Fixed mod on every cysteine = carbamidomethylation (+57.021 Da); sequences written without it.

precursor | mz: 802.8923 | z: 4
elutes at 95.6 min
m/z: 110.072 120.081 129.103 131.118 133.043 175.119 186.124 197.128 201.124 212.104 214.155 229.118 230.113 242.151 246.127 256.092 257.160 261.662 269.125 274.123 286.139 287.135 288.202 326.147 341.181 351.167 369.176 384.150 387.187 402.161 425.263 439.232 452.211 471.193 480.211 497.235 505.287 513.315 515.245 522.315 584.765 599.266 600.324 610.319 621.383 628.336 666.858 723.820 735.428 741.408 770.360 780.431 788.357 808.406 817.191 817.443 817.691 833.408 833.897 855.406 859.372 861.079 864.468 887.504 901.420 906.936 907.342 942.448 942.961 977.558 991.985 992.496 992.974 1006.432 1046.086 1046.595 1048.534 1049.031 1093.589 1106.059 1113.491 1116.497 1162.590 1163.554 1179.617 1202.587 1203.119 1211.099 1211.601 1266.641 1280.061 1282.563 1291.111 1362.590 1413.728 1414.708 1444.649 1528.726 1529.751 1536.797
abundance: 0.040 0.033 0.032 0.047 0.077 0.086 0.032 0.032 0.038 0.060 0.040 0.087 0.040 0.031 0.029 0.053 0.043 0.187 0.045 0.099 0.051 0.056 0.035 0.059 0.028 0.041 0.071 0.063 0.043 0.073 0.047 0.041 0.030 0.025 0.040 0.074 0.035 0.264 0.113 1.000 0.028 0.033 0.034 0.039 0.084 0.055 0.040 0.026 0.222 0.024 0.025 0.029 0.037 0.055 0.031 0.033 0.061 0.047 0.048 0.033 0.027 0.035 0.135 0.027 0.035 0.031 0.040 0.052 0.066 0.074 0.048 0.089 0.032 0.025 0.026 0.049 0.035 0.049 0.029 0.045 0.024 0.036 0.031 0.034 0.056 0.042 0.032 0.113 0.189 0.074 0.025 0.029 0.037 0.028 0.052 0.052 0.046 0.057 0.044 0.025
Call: IN[Deamidated]GTQICPNNLVAFHDFSSDLENVPHLR
ID confidence: confident
Mass error: -0.2 ppm; Backbone bonds with an ion: 24 of 27; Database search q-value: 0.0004; From protein: Prolargin (Prelp, Q9JK53); Taxon: Mus musculus; Precursor neutral mass: 3207.540 Da
Peak assignments:
| m/z | ion |
|---|---|
| 175.119 | y1+ |
| 288.202 | y2+ |
| 425.263 | y3+ |
| 522.315 | y4+ |
| 261.662 | y4++ |
| 621.383 | y5+ |
| 735.428 | y6+ |
| 864.468 | y7+ |
| 977.558 | y8+ |
| 1179.617 | y10+ |
| 1266.641 | y11+ |
| 1413.728 | y12+ |
| 1528.726 | y13+ |
| 833.408 | y14++ |
| 906.936 | y15++ |
| 942.448 | y16++ |
| 991.985 | y17++ |
| 1048.534 | y18++ |
| 1162.590 | y20++ |
| 1211.099 | y21++ |
| 1291.111 | y22++ |
| 861.079 | y22+++ |
| 229.118 | b2+ |
| 286.139 | b3+ |
| 387.187 | b4+ |
| 515.245 | b5+ |
| 628.336 | b6+ |
| 788.357 | b7+ |
| 1113.491 | b10+ |
| 1116.497 | b20++ |
| 505.287 | y4-NH3+ |
| 1202.587 | y21-NH3++ |
| 369.176 | b4-H2O+ |
| 497.235 | b5-H2O+ |
| 610.319 | b6-H2O+ |
| 770.360 | b7-H2O+ |
| 201.124 | a2+ |
| 197.128 | internal VP |
| 212.104 | internal PN |
| 214.155 | internal QI-CO |
| 230.113 | internal TQ |
| 242.151 | internal QI |
| 246.127 | internal IC-CO |
| 269.125 | internal GTQ-H2O |
| 274.123 | internal IC |
| 287.135 | internal GTQ |
| 326.147 | internal PNN |
| 402.161 | internal N[Deamidated]GTQ |
| 439.232 | internal PNNL |
| 110.072 | immonium H |
| 120.081 | immonium F |
| 133.043 | immonium C(cam) |
| 992.496 | y17++ iso1 |
| 1049.031 | y18++ iso1 |
| 1211.601 | y21++ iso1 |

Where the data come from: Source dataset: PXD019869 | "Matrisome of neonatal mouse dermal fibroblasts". Species: Mus musculus. Recorded for this sample: material: extracellular matrix deposited by neonatal dermal fibroblasts; genotype: wild type; extract: decellularized matrix, urea solubilized, deglycosylated, Lys-C/trypsin digest. The protease used was trypsin. Data acquired on LTQ Orbitrap Velos.